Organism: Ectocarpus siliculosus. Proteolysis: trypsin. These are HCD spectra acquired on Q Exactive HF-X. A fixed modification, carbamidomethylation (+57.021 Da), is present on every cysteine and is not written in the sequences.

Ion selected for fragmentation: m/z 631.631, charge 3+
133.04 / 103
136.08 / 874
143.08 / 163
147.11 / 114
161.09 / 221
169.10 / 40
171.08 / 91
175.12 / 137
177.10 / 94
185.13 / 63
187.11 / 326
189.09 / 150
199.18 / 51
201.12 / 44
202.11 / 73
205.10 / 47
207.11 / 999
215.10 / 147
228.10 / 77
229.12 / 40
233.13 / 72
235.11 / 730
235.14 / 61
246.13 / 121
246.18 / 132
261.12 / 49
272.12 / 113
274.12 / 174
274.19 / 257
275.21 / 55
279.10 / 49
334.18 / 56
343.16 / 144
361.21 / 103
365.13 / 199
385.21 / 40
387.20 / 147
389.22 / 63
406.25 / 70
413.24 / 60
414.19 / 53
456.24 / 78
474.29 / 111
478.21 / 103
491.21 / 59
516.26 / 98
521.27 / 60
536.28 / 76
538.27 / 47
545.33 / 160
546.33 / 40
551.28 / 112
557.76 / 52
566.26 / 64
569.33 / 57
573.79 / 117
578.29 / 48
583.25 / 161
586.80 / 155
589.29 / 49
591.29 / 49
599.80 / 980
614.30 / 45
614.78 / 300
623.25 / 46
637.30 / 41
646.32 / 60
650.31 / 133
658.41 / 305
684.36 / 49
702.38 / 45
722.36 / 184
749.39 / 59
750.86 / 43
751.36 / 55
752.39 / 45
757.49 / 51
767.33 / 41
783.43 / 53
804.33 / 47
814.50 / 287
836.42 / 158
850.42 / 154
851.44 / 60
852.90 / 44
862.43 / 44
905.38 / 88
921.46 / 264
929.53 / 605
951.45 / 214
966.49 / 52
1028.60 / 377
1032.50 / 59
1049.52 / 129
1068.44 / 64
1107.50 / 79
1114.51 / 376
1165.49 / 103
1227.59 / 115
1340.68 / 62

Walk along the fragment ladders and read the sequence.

The precursor at m/z 631.631, charge 3+, has a neutral mass of 1891.871 Da.

Start at 19.018 (water plus a proton) and follow the y series from the C-terminus:
y1 147.11: +128.09 = K
y2 275.21: +128.10 = K
y3 406.25: +131.04 = M
y4 521.27: +115.02 = D
y5 650.31: +129.04 = E
y6 749.39: +99.08 = V
y7 836.42: +87.03 = S
y8 951.45: +115.03 = D
y9 1114.51: +163.06 = Y
y10 1227.59: +113.08 = L/I
y11 1340.68: +113.09 = L/I
Delta mass, final y ion to intact peptide (MH+): 552.20 = unidentified residues

These steps get as far as [552.20]LLYDSVEDMKK, leaving the gaps open. Read L as L or I.

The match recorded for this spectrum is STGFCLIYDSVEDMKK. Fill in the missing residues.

552.20 Da is STGFC[+57.0215], whose residues add up to 552.200.
Whole peptide: calculated 1891.870 Da, measured 1891.871.

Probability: 99%
Identified fragments: 136.08: imm(Y), 1114.51: y9, 161.09: a2, 951.45: y8, 365.13: internal-GFC, 836.42: y7, 189.09: b2, 387.20: internal-CLI, 650.31: y5, 1227.59: y10, 147.11: y1, 478.21: internal-GFCL, 133.04: imm(C(cam)), 171.08: b2-H2O, 228.10: b3-H2O, 406.25: y3, 389.22: y3-NH3, 1340.68: y11, 521.27: y4, 749.39: y6, 751.36: y12++ 13C, 275.21: y2, 557.76: y9++, 614.30: y10++, 852.90: y14++, 750.86: y12++
Probable second peptide in the scan: AYVDGVLALDVK [z=2] - 235.11: b2, 246.18: y2, 334.18: b3, 361.21: y3, 474.29: y4, 545.33: y5, 658.41: y6, 814.50: y8, 929.53: y9, 1028.60: y10